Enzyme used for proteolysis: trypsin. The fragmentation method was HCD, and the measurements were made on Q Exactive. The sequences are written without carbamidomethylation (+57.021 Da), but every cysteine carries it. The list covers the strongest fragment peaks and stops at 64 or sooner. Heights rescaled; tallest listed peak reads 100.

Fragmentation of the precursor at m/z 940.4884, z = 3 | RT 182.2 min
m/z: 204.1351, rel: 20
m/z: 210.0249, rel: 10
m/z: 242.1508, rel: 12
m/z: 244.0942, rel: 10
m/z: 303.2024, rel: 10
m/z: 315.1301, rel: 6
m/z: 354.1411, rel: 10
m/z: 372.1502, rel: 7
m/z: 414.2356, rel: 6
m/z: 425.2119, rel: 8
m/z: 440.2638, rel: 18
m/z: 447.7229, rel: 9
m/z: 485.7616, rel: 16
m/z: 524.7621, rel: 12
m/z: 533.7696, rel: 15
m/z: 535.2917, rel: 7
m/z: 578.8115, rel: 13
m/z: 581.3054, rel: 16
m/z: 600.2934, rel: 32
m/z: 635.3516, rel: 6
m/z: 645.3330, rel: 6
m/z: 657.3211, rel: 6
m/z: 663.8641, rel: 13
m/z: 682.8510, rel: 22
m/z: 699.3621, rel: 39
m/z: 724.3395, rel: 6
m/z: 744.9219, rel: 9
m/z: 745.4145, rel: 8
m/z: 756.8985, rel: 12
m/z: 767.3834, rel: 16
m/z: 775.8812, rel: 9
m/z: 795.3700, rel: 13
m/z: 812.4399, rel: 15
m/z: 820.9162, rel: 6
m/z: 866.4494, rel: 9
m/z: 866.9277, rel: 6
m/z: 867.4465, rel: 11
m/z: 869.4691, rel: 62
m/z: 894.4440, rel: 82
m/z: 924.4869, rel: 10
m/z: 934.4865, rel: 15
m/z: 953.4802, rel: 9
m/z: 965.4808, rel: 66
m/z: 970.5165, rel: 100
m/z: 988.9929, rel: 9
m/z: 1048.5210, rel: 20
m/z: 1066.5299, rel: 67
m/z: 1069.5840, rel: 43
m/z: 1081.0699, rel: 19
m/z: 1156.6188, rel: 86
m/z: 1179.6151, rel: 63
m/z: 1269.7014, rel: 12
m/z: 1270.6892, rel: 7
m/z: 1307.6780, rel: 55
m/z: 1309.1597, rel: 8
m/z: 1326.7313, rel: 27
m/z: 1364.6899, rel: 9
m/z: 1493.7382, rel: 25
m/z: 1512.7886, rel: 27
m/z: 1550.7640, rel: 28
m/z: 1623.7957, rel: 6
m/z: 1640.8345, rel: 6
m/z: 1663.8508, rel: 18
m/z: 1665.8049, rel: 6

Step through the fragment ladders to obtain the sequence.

A precursor at m/z 940.4884 with charge 3+ means a neutral mass of 2818.443 Da.

y series (read from the C-terminus; start 19.018, water plus a proton):
y2 204.1351: +185.1173 = a gap consistent with G + K
y3 303.2024: +99.0673 = V
y4 440.2638: +137.0614 = H
y5 600.2934: +160.0296 = C(+57.02)
y6 699.3621: +99.0687 = V
y7 812.4399: +113.0778 = L/I
y8 869.4691: +57.0292 = G
y9 970.5165: +101.0474 = T
y10 1069.5840: +99.0675 = V
y11 1156.6188: +87.0348 = S
y12 1269.7014: +113.0826 = L/I
y13 1326.7313: +57.0299 = G
y15 1512.7886: +186.0573 = a gap consistent with A + D, or E + G
y16 1640.8345: +128.0459 = Q
Intact peptide (MH+) less the final y ion: 1178.62 = a gap (residues unknown)

b series, read from the N-terminus, beginning at a proton (1.007):
b? 354.1411: +353.1338 = a gap (residues unknown)
b? 724.3395: +370.1984 = a gap (residues unknown)
b? 795.3700: +71.0305 = A
b? 894.4440: +99.0740 = V
b? 965.4808: +71.0368 = A
b? 1066.5299: +101.0491 = T
b? 1179.6151: +113.0852 = L/I
b? 1307.6780: +128.0629 = Q
b? 1364.6899: +57.0119 = G
b? 1493.7382: +129.0483 = E
b? 1550.7640: +57.0258 = G
b? 1663.8508: +113.0868 = L/I

Putting the steps together: [353.1338][370.1984]AVATLQGEGLSVTGLVCHV[185.1173]. This is not a full sequence. Read L as L or I.

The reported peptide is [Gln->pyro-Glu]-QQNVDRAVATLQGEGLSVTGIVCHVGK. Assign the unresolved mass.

- [Gln->pyro-Glu]-QQN: calculated 353.134, observed 353.1338
- VDR: calculated 370.196, observed 370.1984
- GK: calculated 185.116, observed 185.1173
Peptide mass: 2818.440 Da (calculated).

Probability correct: 0.99
Peak labels:
204.14: y(2)
303.20: y(3)
440.26: y(4)
600.29: y(5)
699.36: y(6)
812.44: y(7)
869.47: y(8)
970.52: y(9)
485.76: y(9)++
1069.58: y(10)
535.29: y(10)++
1156.62: y(11)
578.81: y(11)++
1269.70: y(12)
635.35: y(12)++
1326.73: y(13)
663.86: y(13)++
1512.79: y(15)
756.90: y(15)++
1640.83: y(16)
354.14: b(3)
724.34: b(6)
795.37: b(7)
894.44: b(8)
447.72: b(8)++
965.48: b(9)
1066.53: b(10)
533.77: b(10)++
1179.62: b(11)
1307.68: b(12)
1364.69: b(13)
682.85: b(13)++
1493.74: b(14)
1550.76: b(15)
775.88: b(15)++
1663.85: b(16)
953.48: y(9)-NH3
1048.52: b(10)-H2O
524.76: b(10)-H2O++
581.31: b(11)-H2O++
645.33: b(12)-H2O++
866.93: b(17)-H2O++
767.38: a(7)
866.45: a(8)
934.49: parent-H2O+++
242.15: int(LQ)
244.09: int(GEG)
315.13: int(QGE)
372.15: int(QGEG)
414.24: int(ATLQ)